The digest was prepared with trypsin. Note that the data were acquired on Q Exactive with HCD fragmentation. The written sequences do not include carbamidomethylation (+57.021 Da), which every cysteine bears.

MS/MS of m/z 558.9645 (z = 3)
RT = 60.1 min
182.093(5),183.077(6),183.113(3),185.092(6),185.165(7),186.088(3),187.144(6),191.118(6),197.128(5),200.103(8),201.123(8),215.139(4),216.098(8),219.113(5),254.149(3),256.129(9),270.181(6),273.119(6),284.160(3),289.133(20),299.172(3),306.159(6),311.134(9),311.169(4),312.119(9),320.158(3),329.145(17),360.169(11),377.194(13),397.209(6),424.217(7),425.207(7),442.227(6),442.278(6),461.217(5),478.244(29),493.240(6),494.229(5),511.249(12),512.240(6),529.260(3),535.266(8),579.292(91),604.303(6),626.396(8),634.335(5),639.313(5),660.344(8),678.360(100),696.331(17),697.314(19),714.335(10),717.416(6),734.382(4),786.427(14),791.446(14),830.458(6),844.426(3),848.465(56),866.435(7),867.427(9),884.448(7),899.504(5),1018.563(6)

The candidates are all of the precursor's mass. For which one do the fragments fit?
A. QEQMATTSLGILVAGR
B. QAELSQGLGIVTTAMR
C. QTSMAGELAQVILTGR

Candidate B: QAELSQGLGIVTTAMR. Matches among the b and y ions: 0 for A, 14 for B and 0 for C.

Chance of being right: 99%
Annotated peaks: 306.159 = y2, 377.194 = y3, 478.244 = y4, 579.292 = y5, 678.360 = y6, 791.446 = y7, 848.465 = y8, 1018.563 = y10, 200.103 = b2, 329.145 = b3, 442.227 = b4, 529.260 = b5, 714.335 = b7, 884.448 = b9, 289.133 = y2-NH3, 360.169 = y3-NH3, 461.217 = y4-NH3, 660.344 = y6-H2O, 830.458 = y8-H2O, 182.093 = b2-H2O, 183.077 = b2-NH3, 311.134 = b3-H2O, 312.119 = b3-NH3, 424.217 = b4-H2O, 425.207 = b4-NH3, 511.249 = b5-H2O, 512.240 = b5-NH3, 639.313 = b6-H2O, 696.331 = b7-H2O, 697.314 = b7-NH3, 866.435 = b9-H2O, 867.427 = b9-NH3, 183.113 = internal LS-H2O, 186.088 = internal QG, 201.123 = internal LS, 216.098 = internal SQ, 270.181 = internal GIV, 273.119 = internal SQG, 299.172 = internal QGL